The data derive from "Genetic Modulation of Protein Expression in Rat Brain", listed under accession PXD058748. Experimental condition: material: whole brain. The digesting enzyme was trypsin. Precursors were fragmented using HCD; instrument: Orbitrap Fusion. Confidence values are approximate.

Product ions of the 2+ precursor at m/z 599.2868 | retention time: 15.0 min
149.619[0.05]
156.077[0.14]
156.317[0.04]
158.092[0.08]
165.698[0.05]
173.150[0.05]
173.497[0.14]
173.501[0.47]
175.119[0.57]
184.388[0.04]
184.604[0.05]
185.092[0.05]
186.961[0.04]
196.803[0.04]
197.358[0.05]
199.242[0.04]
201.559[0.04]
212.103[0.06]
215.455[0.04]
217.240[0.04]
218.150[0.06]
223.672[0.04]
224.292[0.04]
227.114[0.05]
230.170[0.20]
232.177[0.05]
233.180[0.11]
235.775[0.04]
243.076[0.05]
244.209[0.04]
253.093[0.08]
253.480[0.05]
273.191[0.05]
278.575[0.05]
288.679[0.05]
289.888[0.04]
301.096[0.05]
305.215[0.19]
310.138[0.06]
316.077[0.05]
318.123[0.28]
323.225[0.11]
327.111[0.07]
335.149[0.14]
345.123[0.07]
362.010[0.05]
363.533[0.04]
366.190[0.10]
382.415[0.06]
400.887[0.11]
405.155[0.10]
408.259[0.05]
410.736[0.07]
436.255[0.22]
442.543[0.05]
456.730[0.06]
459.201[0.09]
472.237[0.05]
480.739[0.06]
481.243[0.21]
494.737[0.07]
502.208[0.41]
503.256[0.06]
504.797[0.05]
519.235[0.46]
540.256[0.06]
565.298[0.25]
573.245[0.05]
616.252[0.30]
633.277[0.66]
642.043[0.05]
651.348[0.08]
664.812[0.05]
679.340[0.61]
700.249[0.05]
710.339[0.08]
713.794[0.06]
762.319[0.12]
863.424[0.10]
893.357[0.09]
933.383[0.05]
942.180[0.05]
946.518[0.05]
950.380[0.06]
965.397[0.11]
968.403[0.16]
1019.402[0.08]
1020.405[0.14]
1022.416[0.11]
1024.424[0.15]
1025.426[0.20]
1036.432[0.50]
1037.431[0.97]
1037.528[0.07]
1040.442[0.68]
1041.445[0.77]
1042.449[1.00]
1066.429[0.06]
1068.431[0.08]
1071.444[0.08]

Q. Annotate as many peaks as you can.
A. 175.119 = y1 | 335.149 = y2 | 519.235 = y4 | 633.277 = y5 | 762.319 = y6 | 436.255 = b1 | 565.298 = b2 | 679.340 = b3 | 863.424 = b5 | 158.092 = y1-NH3 | 318.123 = y2-NH3 | 405.155 = y3-NH3 | 502.208 = y4-NH3 | 616.252 = y5-NH3 | 408.259 = a1 | 651.348 = a3 | 327.111 = int PSC(+57.02)-H2O | 345.123 = int PSC(+57.02) | 305.215 = intact tag

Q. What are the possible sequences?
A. (+304.21)-MENPSC(+57.02)R - 0.95

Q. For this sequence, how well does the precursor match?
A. m/z calculated: 599.2874. Resulting error: -1.0 ppm.

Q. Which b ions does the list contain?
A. b1, b2, b3 and b5.